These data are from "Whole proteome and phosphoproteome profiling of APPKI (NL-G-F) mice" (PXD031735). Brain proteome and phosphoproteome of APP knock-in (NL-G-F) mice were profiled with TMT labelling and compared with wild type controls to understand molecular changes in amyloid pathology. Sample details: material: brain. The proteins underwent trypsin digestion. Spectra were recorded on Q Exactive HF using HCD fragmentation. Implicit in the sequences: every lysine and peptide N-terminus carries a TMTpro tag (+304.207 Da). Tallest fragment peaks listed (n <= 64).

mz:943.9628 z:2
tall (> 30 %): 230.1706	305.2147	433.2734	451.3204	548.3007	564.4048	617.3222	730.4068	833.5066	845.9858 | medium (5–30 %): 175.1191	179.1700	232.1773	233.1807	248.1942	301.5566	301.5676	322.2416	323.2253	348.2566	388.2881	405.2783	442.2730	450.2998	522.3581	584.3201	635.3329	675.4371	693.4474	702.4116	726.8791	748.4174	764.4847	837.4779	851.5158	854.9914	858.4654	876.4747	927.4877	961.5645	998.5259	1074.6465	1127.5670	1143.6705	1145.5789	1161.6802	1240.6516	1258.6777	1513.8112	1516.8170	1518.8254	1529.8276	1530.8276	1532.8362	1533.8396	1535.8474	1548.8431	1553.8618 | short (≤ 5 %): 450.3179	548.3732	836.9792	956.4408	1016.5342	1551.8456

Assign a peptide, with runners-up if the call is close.
QDS(ph)IQS(ph)AELK
Confidence in the match: 0.99
Runners-up: nothing close

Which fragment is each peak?
- y1, 451.32
- y2, 564.40
- y3, 693.45
- y4, 764.48
- b1, 433.27
- b2, 548.30
- b5, 956.44
- y3-H2O, 675.44
- y5-H3PO4, 833.51
- y6-H3PO4, 961.56
- y7-H3PO4, 1074.65
- b3-H3PO4, 617.32
- b4-H3PO4, 730.41
- b5-H3PO4, 858.47
- a1, 405.28
- intact tag, 305.21

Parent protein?
Isoform 3 of Fibroblast growth factor 13 (Fgf13, P70377-3), residues 33 to 42; the same sequence is also encoded elsewhere (other genes: 1).

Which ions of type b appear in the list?
b1, b2 and b5.

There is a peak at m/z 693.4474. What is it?
The peak at m/z 693.4474 is the ion y3, which here means the last 3 residues (ELK), charge 1+.

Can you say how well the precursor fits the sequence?
The computed m/z is 943.9615; the error is therefore +1.4 ppm.